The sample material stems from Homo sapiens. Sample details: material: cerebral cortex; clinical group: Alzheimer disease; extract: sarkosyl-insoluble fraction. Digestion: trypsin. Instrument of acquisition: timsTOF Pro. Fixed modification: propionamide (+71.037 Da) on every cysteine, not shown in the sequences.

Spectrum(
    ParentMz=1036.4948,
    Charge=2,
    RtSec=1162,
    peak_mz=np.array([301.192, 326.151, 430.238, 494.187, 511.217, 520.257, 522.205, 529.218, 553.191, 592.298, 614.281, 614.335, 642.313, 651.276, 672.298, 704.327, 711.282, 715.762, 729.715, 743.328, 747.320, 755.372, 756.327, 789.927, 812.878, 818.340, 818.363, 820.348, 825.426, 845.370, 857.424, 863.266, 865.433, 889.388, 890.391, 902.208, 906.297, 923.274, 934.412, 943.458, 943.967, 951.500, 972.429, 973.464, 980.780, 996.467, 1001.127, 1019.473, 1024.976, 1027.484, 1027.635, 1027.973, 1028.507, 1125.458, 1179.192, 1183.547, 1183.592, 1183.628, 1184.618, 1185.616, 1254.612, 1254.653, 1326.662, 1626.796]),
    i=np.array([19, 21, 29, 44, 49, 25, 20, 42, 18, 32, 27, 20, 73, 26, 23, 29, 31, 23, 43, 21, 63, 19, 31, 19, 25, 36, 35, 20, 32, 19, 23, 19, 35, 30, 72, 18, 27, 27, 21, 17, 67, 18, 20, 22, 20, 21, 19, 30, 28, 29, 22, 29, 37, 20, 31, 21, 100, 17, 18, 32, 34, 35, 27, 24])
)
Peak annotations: 301.192 y3, 430.238 y4, 642.313 y6, 857.424 y8, 1183.592 y12, 592.298 y12 2+, 1254.653 y13, 1626.796 y17, 943.458 y20 2+, 747.320 b8, 818.363 b9, 889.388 b10, 529.218 b6-H2O, 755.372 b17-H2O 2+, 812.878 b18-H2O 2+, 1027.484 prec-H2O 2+, 1027.973 prec-NH3 2+
Top hit: GEGTTTAEAAPATGSKPDEPGK (90%)
Modified residues: none; Formula: C85H138N24O36; Theoretical neutral mass: 2070.9706 Da; Error: +2.2 ppm; Matched intensity: 32%; Cleavages seen: 9 of 21; Protein: Neuromodulin (GAP43, P17677); Species: Homo sapiens; Measured neutral mass: 2070.975 Da